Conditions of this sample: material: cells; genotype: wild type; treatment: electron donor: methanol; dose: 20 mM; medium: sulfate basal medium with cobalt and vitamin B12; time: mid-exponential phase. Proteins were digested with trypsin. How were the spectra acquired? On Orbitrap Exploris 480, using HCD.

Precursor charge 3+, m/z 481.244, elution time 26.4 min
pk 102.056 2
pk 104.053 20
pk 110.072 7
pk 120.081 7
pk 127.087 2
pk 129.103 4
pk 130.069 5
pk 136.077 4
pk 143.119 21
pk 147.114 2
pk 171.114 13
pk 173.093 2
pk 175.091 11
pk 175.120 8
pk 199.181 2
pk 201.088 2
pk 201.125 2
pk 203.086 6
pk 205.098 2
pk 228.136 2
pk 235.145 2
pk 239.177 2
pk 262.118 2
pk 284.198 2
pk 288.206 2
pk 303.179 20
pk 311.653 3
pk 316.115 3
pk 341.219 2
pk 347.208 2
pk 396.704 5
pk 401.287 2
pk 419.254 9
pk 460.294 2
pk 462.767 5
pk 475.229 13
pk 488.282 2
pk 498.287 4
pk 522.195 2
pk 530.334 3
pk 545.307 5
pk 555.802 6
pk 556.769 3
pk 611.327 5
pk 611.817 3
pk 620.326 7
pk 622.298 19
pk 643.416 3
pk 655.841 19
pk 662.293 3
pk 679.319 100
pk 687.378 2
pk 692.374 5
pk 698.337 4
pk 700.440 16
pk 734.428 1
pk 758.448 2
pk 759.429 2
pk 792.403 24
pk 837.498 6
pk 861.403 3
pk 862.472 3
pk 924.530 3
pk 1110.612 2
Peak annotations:
102.056 Imm-E
104.053 Imm-M
110.072 Imm-H
175.091 a2
175.120 y1
203.086 b2
288.206 y2
316.115 AED internal
401.287 y3
419.254 y7^2+
462.767 y8^2+
498.287 y9^2+
530.334 y4
555.802 y10^2+
611.817 y11-NH3^2+
620.326 y11^2+
643.416 y5
655.841 y12^2+
700.440 y6
837.498 y7
924.530 y8
Sequence: MAEDASHGLELLR
Assignment confidence: secure
Alternative assignments: none found
PTMs: none; Calculated mass: 1440.7031 Da; Explained intensity: 32%; Backbone bonds with an ion: 12 of 12; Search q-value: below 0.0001; Protein match: histidine kinase (C3Y92_03180, A0A4P6HIE4); Precursor neutral mass: 1440.710 Da
Probably co-isolated: GLIGFGDQR [z=2] - b2 171.114, b3 284.198, y2 303.179, b4 341.219, y4 475.229, y5 622.298, y6 679.319, y7 792.403